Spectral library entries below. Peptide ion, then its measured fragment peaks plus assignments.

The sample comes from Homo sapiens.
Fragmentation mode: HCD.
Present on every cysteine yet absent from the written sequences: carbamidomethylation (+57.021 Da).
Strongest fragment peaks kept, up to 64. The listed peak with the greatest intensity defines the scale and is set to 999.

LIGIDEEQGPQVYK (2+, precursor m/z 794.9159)
110.072	64	?
120.081	84	?
129.102	131	y1-H2O
130.086	76	y1-NH3
136.076	111	Y immonium
143.118	193	internal-IG-CO
147.113	141	y1
159.092	67	?
171.113	88	internal-IG
175.119	180	?
185.165	58	?
199.108	49	?
199.181	999	a2
201.124	90	internal-ID-CO
213.159	76	?
215.139	65	?
226.118	104	internal-PQ
227.175	371	b2
228.134	52	internal-QV
229.118	50	internal-ID
245.076	112	internal-DE
277.154	101	?
283.139	99	internal-QGP
284.197	462	b3
286.141	75	internal-GID
310.177	263	y2
314.206	52	?
325.187	77	internal-PQV
354.212	51	?
369.286	135	?
374.120	65	internal-DEE
382.208	92	internal-GPQV
383.193	52	?
390.237	48	?
391.240	67	?
394.172	87	?
399.228	56	?
409.248	71	y3
415.189	85	?
416.260	59	?
493.238	59	?
510.263	52	?
634.356	268	y5
691.378	526	y6
772.405	55	?
785.401	76	?
785.908	268	precursor-H2O^2
801.427	59	?
802.413	205	y7-NH3
819.440	135	y7
883.386	57	?
930.467	56	y8-H2O
948.485	171	y8
1059.520	70	y9-H2O
1060.525	77	y9-H2O isotope
1073.506	58	?
1074.510	103	?
1077.528	203	y9
1172.590	78	?
1173.619	62	?
1175.537	75	?
1192.550	519	y10
1305.630	62	y11
1362.654	528	y12
How sure: confident

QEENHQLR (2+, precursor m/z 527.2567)
110.072	47	H immonium
158.093	14	y1-NH3
167.082	11	?
175.119	161	y1
195.077	35	?
212.103	63	?
213.087	22	?
230.114	42	a2
240.098	71	b2-H2O
241.082	67	b2-NH3
258.109	37	b2
277.164	51	y4^2
288.203	135	y2
317.159	47	?
325.672	35	y5-NH3^2
334.186	61	y5^2
369.140	46	b3-H2O
370.126	14	b3-NH3
381.189	11	?
389.702	22	y6-H2O^2
398.250	12	y3-H2O
398.706	39	y6^2
399.237	13	y3-NH3
416.261	191	y3
431.202	14	b7-H2O^2
445.713	11	?
454.226	20	y7-H2O^2
463.228	15	y7^2
468.712	13	?
501.225	41	?
509.250	75	?
509.740	136	?
510.234	242	?
518.253	786	precursor-H2O^2
518.747	999	precursor-NH3^2
519.327	12	?
553.322	145	y4
576.202	38	?
593.235	52	?
602.231	14	?
621.229	41	b5-NH3
638.259	15	b5
667.362	113	y5
749.293	59	b6-NH3
778.405	17	y6-H2O
779.247	13	?
779.389	38	y6-NH3
796.405	223	y6
862.373	16	b7-NH3
879.394	13	b7
925.446	76	y7
936.409	11	?
999.338	13	?
How sure: confident

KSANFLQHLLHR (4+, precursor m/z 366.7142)
110.072	501	H immonium
120.082	999	F immonium
129.103	233	?
130.087	76	?
131.082	88	?
147.114	117	?
157.135	215	?
158.093	57	y1-NH3
166.062	117	?
175.120	534	y1
181.098	55	?
185.129	63	?
198.125	62	b2-H2O
217.098	59	?
220.120	133	?
221.104	237	?
223.157	115	internal-HL-CO
233.166	69	?
237.136	327	?
243.622	53	?
245.094	76	?
248.115	149	?
249.099	460	?
251.152	234	internal-HL
252.132	85	?
260.198	108	?
269.162	130	b3-H2O
270.143	58	b3-NH3
287.173	103	b3
290.152	86	?
295.152	55	y2-NH3
312.179	404	y2
338.210	327	y5^2
339.169	129	?
350.221	136	?
356.196	83	?
361.199	62	?
362.184	219	?
379.211	85	internal-LQH
384.189	391	b4-NH3
384.720	55	?
393.232	537	y9^3
393.727	681	y6-NH3^2
401.218	122	b4
402.241	72	y6^2
410.197	149	?
425.264	579	y3
443.747	84	?
458.780	199	y7^2
459.730	137	?
478.304	55	?
503.261	66	internal-NFLQ
513.249	53	?
520.293	52	b9^2
531.261	250	b5-NH3
532.248	58	?
538.349	664	y4
548.283	168	b5
549.349	237	?
580.818	69	y9-NH3^2
650.358	67	?
675.409	303	y5
682.332	151	?
803.470	86	y6
How sure: confident

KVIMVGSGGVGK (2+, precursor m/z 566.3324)
110.072	85	?
120.081	34	?
129.103	999	y1-H2O
130.086	23	y1-NH3
136.076	24	?
147.113	68	y1
169.134	21	?
171.113	40	?
175.120	142	?
180.114	32	?
183.150	91	?
185.092	21	?
186.124	20	y2-H2O
197.164	23	?
198.124	20	?
199.108	32	?
201.123	25	?
204.135	101	y2
207.113	94	?
210.160	28	b2-H2O
213.088	25	?
226.120	21	?
228.170	25	b2
231.008	21	?
251.113	27	?
266.001	21	?
284.011	78	?
294.953	30	?
303.202	28	y3
313.151	38	?
323.245	24	b3-H2O
331.162	137	?
341.255	26	b3
344.913	21	?
361.184	112	?
363.201	30	?
367.836	22	?
385.847	81	?
434.803	88	?
454.228	22	?
464.962	23	?
478.277	69	?
504.279	31	y6
507.972	30	?
514.273	26	?
519.232	27	?
520.997	26	?
532.249	25	?
535.268	22	?
561.301	188	y7
588.264	21	?
601.334	36	?
660.369	182	y8
661.285	37	?
667.341	23	?
702.356	34	?
707.352	28	?
760.360	88	?
791.405	160	y9
820.344	67	?
904.495	249	y10
917.400	104	?
1003.560	77	y11
1009.527	25	?
How sure: confident

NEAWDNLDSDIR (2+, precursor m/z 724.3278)
101.071	61	?
102.055	145	E immonium
105.066	39	?
110.072	204	?
120.081	260	?
126.055	38	?
129.066	71	?
129.103	223	?
130.065	89	?
131.118	150	?
132.081	59	?
133.043	64	?
136.076	139	?
138.055	95	?
147.114	68	?
157.061	71	?
158.092	82	y1-NH3
159.092	409	W immonium
171.076	64	?
171.113	59	?
173.129	76	?
175.119	343	y1
181.061	75	?
181.097	32	?
185.056	108	?
185.165	76	?
187.087	69	?
199.072	151	?
199.108	58	?
199.181	35	?
200.140	104	internal-NL-CO
201.123	117	?
208.109	72	?
209.056	32	?
213.160	73	?
216.098	368	a2
225.124	71	?
226.083	288	b2-H2O
227.066	128	b2-NH3
228.135	113	internal-NL
242.149	115	?
244.093	902	b2
256.092	130	?
258.124	63	internal-AW
271.176	61	y2-NH3
288.203	999	y2
298.102	134	b3-NH3
315.130	483	b3
338.183	81	?
490.262	265	y4
605.291	221	y5
614.259	34	?
718.373	89	y6
815.396	35	y7-NH3
831.428	39	?
832.417	380	y7
930.413	39	y8-NH3
947.447	486	y8
1105.530	71	?
1133.521	375	y9
1204.553	207	y10
1208.558	121	?
1221.685	55	?
1242.588	32	?
How sure: confident